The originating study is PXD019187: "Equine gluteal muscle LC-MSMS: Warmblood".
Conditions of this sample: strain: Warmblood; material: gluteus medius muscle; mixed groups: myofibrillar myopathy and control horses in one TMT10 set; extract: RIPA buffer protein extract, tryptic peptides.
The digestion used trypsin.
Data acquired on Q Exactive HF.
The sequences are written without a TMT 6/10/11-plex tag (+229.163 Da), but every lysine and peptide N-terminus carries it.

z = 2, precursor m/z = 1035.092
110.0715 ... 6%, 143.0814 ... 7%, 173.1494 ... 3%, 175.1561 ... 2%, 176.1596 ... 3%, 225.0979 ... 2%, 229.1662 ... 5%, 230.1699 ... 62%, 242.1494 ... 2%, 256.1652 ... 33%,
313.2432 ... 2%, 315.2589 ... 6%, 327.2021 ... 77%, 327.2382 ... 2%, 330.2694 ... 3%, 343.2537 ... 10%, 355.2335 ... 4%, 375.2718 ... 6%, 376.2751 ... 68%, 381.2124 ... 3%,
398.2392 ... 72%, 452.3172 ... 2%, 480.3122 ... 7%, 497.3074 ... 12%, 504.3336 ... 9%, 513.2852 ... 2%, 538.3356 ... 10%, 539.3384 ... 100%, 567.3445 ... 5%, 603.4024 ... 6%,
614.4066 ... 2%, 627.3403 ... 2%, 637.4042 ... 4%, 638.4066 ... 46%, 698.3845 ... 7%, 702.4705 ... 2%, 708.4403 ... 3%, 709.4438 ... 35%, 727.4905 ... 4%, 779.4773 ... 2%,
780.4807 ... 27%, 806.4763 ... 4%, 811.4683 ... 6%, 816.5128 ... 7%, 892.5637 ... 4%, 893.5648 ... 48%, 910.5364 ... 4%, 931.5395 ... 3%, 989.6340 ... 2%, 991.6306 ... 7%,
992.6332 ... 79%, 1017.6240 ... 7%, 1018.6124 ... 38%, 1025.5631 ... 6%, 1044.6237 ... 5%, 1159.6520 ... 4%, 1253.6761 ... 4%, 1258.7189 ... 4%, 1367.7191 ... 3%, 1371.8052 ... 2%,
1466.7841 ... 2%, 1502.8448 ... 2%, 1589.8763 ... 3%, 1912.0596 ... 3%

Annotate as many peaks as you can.
| m/z | ion |
|---|---|
| 376.2751 | y1 +K |
| 504.3336 | y2 +Q |
| 603.4024 | y3 +V |
| 702.4705 | y4 +V |
| 816.5128 | y5 +N |
| 931.5395 | y6 +D |
| 1044.6237 | y7 +L |
| 1159.6520 | y8 +D |
| 1258.7189 | y9 +V |
| 1371.8052 | y10 +I |
| 1502.8448 | y11 +M |
| 1589.8763 | y12 +S |
| 343.2537 | b1 +L |
| 480.3122 | b2 +H |
| 567.3445 | b3 +S |
| 698.3845 | b4 +M |
| 811.4683 | b5 +I |
| 910.5364 | b6 +V |
| 1025.5631 | b7 +D |
| 513.2852 | b7²⁺ |
| 1253.6761 | b9 +LD |
| 627.3403 | b9²⁺ |
| 1367.7191 | b10 +N |
| 1466.7841 | b11 +V |
| 315.2589 | a1 |
| 452.3172 | a2 |
| 327.2021 | int VVQ |
| 110.0715 | immonium H |
| 230.1699 | tag ion |

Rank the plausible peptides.
LHSMIVDLDNVVQK - very strong

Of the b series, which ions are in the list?
b1, b2, b3, b4, b5, b6, b7, b9, b10 and b11.

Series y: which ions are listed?
y1, y2, y3, y4, y5, y6, y7, y8, y9, y10, y11 and y12.

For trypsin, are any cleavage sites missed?
Missed cleavages: none.